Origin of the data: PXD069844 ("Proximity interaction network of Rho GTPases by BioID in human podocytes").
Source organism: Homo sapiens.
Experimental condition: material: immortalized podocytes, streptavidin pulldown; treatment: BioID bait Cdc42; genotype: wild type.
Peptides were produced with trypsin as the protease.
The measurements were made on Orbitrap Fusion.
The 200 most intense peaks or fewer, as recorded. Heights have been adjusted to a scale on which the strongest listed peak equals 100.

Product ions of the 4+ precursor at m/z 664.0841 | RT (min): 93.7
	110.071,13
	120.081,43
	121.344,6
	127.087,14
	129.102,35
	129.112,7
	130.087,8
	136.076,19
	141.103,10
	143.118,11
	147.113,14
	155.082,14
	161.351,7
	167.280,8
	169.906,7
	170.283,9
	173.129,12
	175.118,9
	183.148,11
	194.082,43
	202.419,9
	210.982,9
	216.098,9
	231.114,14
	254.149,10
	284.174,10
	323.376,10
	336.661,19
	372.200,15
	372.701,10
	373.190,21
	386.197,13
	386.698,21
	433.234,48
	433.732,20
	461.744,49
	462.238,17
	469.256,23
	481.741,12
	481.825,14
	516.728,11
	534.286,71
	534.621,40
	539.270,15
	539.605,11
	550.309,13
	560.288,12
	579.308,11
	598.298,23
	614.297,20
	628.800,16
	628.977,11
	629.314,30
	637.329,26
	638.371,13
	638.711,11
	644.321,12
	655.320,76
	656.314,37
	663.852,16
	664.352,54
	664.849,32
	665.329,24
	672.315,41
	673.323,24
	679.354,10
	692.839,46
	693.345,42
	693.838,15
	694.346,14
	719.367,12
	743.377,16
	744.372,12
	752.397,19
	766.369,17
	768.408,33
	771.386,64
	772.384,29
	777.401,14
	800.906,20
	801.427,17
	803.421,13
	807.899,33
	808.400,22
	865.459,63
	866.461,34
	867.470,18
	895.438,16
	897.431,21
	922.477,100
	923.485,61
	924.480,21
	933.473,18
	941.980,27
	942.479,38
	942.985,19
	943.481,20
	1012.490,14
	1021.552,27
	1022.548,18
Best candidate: YK(+58.01)GQHVPGSPFQFTVGPLGEGGAHK
Confidence: likely, 70%
Measured neutral mass: 2652.307 Da
What each peak is:
y10+ 922.48
y7+ 655.32
b6+ 771.39
y9+ 865.46
y10+ isotope 923.49
y10++ 461.74
y9++ 433.23
b12++ 692.84
immonium F 120.08
b12++ isotope 693.35
b5+ 672.32
y19++ isotope 942.48
y1-H2O+ 129.10
y9+ isotope 866.46
y8+ 768.41
b14-H2O++ 807.90
b17+++ 629.31
b6+ isotope 772.38
y11+ 1021.55
y19++ 941.98
b5+ isotope 673.32
y6+ 598.30
y5+ 469.26
b14-H2O++ isotope 808.40
internal-PFQ 373.19
y19++ 3rd isotope 943.48
y9++ isotope 433.73
internal-PGSPFQ 614.30
b5++ 336.66
immonium Y 136.08
y19++ 2nd isotope 942.99
y19-NH3++ 933.47
y9+ 2nd isotope 867.47
y11+ isotope 1022.55
b13++ 766.37
y1+ 147.11
b9+ 1012.49
internal-PG 155.08
internal-PG-CO 127.09
immonium H 110.07
b6++ 386.20
a5+ 644.32
y2+ 284.17
y1-NH3+ 130.09